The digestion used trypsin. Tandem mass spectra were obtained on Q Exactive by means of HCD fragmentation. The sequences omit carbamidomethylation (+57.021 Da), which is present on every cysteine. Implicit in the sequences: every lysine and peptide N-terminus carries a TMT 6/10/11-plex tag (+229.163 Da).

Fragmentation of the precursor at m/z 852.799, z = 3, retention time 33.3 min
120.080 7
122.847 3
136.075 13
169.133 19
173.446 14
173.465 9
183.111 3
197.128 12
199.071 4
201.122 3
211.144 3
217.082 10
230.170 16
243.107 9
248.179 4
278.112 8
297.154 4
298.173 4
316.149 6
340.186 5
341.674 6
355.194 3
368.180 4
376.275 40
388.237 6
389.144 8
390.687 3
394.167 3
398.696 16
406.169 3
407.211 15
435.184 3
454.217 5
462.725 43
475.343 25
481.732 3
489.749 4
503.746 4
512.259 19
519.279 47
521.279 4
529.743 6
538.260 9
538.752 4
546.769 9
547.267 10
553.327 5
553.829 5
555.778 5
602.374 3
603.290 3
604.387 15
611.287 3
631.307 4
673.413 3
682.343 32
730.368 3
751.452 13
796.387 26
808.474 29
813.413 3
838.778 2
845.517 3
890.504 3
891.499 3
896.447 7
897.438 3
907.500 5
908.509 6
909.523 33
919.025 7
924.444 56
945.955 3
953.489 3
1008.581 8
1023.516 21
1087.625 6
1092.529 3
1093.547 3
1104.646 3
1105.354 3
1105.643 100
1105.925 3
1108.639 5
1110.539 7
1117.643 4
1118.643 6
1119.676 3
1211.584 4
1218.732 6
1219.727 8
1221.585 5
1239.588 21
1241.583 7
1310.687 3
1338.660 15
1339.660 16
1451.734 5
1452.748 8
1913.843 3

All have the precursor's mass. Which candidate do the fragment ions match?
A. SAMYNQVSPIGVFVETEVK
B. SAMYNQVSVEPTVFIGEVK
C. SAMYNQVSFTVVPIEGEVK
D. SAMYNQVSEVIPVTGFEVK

D fits best. Totals of matched b and y ions: 10 for A, 12 for B, 10 for C and 20 for D.

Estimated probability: 99%
Labelled peaks: {"imm. F": 120.080, "imm. Y": 136.075, "int. PV-CO": 169.133, "int. PV": 197.128, "int. SE-H2O": 199.071, "int. VT": 201.122, "int. IP": 211.144, "int. SE": 217.082, "intact tag": 230.170, "int. NQ": 243.107, "int. YN": 278.112, "int. VSE": 316.149, "int. PVTG": 355.194, "y1+": 376.275, "b2+": 388.237, "int. YNQ": 406.169, "int. TGFE": 435.184, "y2+": 475.343, "b3+": 519.279, "y8++": 553.327, "y8++ isotope": 553.829, "y3+": 604.387, "int. PVTGFE": 631.307, "b4+": 682.343, "y4+": 751.452, "b5+": 796.387, "y5+": 808.474, "a6+": 896.447, "y6+": 909.523, "b6+": 924.444, "y7+": 1008.581, "b7+": 1023.516, "y8-H2O+": 1087.625, "b8-H2O+": 1092.529, "y8+": 1105.643, "b8+": 1110.539, "a9+": 1211.584, "y9+": 1218.732, "y9+ isotope": 1219.727, "b9-H2O+": 1221.585, "b9+": 1239.588, "b10+": 1338.660, "b10+ isotope": 1339.660, "b11+": 1451.734, "b11+ isotope": 1452.748}